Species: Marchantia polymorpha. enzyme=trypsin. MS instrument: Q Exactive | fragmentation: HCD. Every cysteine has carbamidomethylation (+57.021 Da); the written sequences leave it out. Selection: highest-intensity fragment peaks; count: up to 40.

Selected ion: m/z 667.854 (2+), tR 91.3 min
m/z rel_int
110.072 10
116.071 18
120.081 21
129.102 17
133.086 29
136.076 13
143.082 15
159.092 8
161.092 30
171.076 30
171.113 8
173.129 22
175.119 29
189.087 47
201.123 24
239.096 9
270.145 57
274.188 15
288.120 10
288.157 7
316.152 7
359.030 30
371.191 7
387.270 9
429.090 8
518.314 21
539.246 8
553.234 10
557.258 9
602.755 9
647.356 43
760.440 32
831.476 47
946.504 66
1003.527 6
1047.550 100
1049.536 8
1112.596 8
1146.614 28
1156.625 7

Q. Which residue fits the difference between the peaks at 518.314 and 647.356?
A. The gap equals 129.042 and corresponds to glutamate (E), which has a residue mass of 129.043.

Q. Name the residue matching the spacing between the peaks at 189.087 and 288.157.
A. The spacing comes out at 99.070. That corresponds to valine (V), residue mass 99.068.

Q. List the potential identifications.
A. STVTDALEMLVR
Assignment confidence: high, 99%

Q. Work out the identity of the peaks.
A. y1 +R (175.119) | y2 +V (274.188) | y3 +L (387.270) | y4 +M (518.314) | y5 +E (647.356) | y6 +L (760.440) | y7 +A (831.476) | y8 +D (946.504) | y9 +T (1047.550) | y10 +V (1146.614) | b2 +ST (189.087) | b3 +V (288.157) | b2-H2O (171.076) | b3-H2O (270.145) | b4-H2O (371.191) | b6-H2O (557.258) | a2 (161.092) | internal TV-CO (173.129) | internal TV (201.123) | internal TDA (288.120) | internal VTD (316.152)